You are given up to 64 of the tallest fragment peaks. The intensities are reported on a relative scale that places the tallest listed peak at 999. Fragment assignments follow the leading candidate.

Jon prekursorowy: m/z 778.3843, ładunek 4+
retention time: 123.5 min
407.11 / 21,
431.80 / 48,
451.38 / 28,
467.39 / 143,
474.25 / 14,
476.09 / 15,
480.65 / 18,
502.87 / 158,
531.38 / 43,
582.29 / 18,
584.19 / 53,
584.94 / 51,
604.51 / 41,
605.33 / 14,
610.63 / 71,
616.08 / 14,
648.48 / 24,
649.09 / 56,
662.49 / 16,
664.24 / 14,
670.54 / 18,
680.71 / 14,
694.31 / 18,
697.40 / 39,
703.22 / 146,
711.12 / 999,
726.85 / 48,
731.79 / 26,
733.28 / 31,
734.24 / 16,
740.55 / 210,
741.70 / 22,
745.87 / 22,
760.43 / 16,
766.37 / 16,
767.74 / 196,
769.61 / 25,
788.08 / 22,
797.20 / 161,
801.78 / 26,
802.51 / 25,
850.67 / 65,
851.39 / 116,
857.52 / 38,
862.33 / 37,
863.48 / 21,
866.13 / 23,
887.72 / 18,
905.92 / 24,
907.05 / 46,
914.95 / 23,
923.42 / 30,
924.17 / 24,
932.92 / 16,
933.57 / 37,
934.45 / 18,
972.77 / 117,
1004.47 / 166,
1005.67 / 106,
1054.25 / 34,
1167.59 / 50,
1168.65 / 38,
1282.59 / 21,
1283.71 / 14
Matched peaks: 451.38 (y1), 531.38 (y6 2+), 711.12 (y9 2+), 767.74 (y10 2+), 851.39 (y11 2+), 914.95 (y12 2+), 972.77 (y13 2+), 1054.25 (y14 2+), 703.22 (y14 3+), 604.51 (b2), 733.28 (b3), 862.33 (b4), 933.57 (b5), 467.39 (b5 2+), 1004.47 (b6), 502.87 (b6 2+), 1167.59 (b7), 1282.59 (b8), 923.42 (y13-H3PO4 2+), 740.55 (b10-H3PO4 2+), 797.20 (b11-H3PO4 2+), 605.33 (b2 isotope), 734.24 (b3 isotope), 863.48 (b4 isotope), 934.45 (b5 isotope), 1005.67 (b6 isotope), 1168.65 (b7 isotope), 1283.71 (b8 isotope)
Assignment: (+304.21)-LWEEAAYDQS(+79.97)LPDFTHIQMK(+304.21) [99%]
Calculated monoisotopic mass: 3109.5117 Da | Matched intensity: 75% | Bond coverage: 12 of 19 | From protein: Barttin (Bsnd, Q8VIM4) | Observed mass: 3109.508 Da | Order taken from the database: L1-W2, P12-F14, T15-M19

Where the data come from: The sample originates from Mus musculus. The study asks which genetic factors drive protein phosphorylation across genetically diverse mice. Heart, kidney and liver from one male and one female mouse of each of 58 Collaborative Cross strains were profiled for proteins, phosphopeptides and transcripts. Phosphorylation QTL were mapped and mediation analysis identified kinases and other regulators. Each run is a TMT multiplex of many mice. Experimental condition: strain: Collaborative Cross strains (mixed in multiplex); material: kidney; treatment: fasted 6 hours; extract: Fe-NTA phosphopeptide enrichment; multiplexed samples: male and female mice of 58 Collaborative Cross strains plus pooled reference. Proteolysis was carried out with trypsin. Fragmentation mode: CID. Fragment tolerance: 0.5 m/z.